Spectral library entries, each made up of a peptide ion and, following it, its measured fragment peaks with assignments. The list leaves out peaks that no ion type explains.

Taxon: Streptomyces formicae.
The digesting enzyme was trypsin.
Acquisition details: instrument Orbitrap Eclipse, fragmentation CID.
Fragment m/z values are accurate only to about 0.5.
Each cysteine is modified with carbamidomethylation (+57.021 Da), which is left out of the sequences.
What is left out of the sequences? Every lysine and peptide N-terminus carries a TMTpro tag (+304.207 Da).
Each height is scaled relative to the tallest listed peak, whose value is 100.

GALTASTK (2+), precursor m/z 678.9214
669.9, 100.0 "p-H2O 2+"; 811.5, 64.7 "y5"; 546.4, 60.8 "b3"; 639.4, 47.3 "y3"; 647.4, 43.6 "b4"; 451.3, 36.9 "y1"; 552.4, 34.3 "y2"; 924.6, 29.7 "y6"; 710.4, 27.9 "y4"; 718.4, 26.5 "b5";
805.5, 24.6 "b6"; 906.4, 20.1 "b7"; 433.3, 19.3 "b2"; 995.6, 15.6 "y7"; 888.5, 14.0 "b7-H2O"
ID confidence: firm, 99%